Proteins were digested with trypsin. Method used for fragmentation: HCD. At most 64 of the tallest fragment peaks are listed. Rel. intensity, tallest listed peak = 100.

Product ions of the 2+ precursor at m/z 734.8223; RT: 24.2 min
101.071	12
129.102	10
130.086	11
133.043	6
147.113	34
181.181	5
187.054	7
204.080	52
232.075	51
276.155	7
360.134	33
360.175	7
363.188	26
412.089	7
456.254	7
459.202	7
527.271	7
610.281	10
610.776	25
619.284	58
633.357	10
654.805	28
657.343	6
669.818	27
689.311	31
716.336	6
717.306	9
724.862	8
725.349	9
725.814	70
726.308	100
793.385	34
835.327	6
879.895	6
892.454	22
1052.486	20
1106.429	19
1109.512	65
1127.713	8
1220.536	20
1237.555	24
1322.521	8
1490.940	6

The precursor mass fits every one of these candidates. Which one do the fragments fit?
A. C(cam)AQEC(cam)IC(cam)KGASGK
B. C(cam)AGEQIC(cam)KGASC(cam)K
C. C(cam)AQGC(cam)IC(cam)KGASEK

Select C (C(cam)AQGC(cam)IC(cam)KGASEK). b and y ions matched to peaks: 8 for A, 6 for B and 12 for C.

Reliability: firm
Interpreted peaks: y1 = 147.113, y2 = 276.155, y3 = 363.188, y8 = 892.454, y9 = 1052.486, y10 = 1109.512, y11 = 1237.555, y11++ = 619.284, y12++ = 654.805, b2 = 232.075, b3 = 360.134, b12 = 1322.521, y1-H2O = 129.102, y1-NH3 = 130.086, y11-NH3 = 1220.536, y11-H2O++ = 610.281, y11-NH3++ = 610.776, a1 = 133.043, a2 = 204.080, precursor-H2O++ = 725.814, precursor-NH3++ = 726.308, int. QGC(cam)I = 459.202, imm. Q = 101.071